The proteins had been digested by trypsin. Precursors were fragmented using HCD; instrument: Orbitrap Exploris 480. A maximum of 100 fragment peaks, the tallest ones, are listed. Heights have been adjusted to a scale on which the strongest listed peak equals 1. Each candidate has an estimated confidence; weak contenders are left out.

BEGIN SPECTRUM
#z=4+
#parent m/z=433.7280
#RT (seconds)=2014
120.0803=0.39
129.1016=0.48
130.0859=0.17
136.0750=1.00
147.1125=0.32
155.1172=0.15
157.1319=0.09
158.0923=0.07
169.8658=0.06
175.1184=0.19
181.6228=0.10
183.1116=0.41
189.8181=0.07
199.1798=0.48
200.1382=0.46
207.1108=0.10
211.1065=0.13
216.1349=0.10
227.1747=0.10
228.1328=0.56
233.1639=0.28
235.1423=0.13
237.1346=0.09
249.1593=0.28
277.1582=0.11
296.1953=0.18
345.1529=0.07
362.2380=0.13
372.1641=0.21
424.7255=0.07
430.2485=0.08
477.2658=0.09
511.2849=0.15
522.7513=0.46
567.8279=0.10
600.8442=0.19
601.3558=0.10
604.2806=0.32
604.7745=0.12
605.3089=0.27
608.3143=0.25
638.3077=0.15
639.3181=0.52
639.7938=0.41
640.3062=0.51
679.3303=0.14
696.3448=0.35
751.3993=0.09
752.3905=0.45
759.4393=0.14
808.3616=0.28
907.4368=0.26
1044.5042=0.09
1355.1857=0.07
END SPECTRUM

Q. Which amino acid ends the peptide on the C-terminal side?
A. Lysine (K).

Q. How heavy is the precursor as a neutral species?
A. 1730.883 Da, the result of (m/z minus 1.00728) times 4.

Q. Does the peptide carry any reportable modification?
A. No.

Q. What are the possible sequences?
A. LNILAYHVESDDSKK
ID confidence: 0.99

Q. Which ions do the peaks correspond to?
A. y(1)-H2O at 129.1016, y(1)-NH3 at 130.0859, imm Y at 136.0750, y(1) at 147.1125, y(3)^2+ at 181.6228, int. IL-CO at 199.1798, a(2) at 200.1382, b(2)-NH3 at 211.1065, int. SK at 216.1349, int. IL at 227.1747, b(2) at 228.1328, int. HV at 237.1346, y(3) at 362.2380, int. AYH at 372.1641, y(4) at 477.2658, y(9)^2+ at 522.7513, y(10)^2+ at 604.2806, y(11)^2+ at 639.7938, y(6) at 679.3303, y(12)^2+ at 696.3448, y(7) at 808.3616, y(8) at 907.4368, y(9) at 1044.5042

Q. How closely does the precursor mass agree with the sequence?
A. Using the theoretical m/z of 433.7283, one obtains an error of -0.6 ppm.

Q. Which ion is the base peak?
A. m/z 136.0750 = imm Y; the immonium ion of tyrosine.